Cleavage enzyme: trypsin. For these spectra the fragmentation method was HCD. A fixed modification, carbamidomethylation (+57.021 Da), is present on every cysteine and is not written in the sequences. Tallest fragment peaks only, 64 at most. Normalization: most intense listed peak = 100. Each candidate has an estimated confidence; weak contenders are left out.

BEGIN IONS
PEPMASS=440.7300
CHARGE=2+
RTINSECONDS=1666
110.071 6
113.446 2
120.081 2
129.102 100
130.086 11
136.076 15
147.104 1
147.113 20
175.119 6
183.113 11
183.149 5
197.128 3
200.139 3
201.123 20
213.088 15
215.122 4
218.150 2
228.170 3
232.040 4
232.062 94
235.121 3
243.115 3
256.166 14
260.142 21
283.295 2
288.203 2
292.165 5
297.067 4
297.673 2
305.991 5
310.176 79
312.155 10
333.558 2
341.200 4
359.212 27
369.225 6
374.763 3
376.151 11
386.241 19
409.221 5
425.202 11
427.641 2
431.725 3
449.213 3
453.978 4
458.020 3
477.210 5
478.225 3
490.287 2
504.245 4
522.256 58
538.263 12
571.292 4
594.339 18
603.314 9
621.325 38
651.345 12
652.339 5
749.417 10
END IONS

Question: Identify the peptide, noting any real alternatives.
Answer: MKVPDYK 90%

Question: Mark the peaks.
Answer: y1-H2O (129.102), y1-NH3 (130.086), imm. Y (136.076), y1 (147.113), internal-VP (197.128), internal-PD (213.088), internal-KV (228.170), b2-NH3 (243.115), b2 (260.142), y2-H2O (292.165), y2 (310.176), internal-VPD (312.155), b3-H2O (341.200), b3 (359.212), internal-PDY (376.151), y3 (425.202), precursor-H2O++ (431.725), y4-H2O (504.245), y4 (522.256), b5 (571.292), y5-H2O (603.314), y5 (621.325), y6 (749.417)